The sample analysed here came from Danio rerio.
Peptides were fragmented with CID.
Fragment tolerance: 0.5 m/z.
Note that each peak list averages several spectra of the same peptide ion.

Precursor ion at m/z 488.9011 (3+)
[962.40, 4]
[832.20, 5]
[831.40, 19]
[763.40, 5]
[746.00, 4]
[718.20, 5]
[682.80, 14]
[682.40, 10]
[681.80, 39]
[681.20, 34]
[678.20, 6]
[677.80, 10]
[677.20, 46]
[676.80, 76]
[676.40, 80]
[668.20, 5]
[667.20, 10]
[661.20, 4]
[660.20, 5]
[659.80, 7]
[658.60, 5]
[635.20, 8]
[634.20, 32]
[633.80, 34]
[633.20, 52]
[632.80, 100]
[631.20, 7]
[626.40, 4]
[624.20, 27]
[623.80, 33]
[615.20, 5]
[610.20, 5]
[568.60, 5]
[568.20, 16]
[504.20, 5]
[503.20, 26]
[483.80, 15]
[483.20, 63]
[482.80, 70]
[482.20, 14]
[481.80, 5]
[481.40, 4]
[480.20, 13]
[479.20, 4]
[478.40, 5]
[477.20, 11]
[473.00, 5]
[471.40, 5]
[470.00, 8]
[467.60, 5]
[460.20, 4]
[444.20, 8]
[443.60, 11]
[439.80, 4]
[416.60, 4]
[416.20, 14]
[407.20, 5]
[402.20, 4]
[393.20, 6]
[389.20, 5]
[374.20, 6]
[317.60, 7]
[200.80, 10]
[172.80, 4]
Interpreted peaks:
b2	200.80
y3	374.20
b7++	416.20
b8++	482.20
prec-H2O+++	482.80
y4	503.20
y9++	568.20
b10++	610.20
y10-NH3++ or y10-H2O++	624.20
y10++	632.80
b11++	659.80
y11-H2O++	667.20
y11++	676.40
y6	763.40
b7	831.40
b8	962.40
Peptide: LSEKDEEMEQVK
Est. probability: 99%
Close rivals: none
Elemental formula: C60H101N15O25S
Monoisotopic mass: 1463.6814 Da
Bond coverage: 9 of 11
Order not shown by the fragments: K4-E6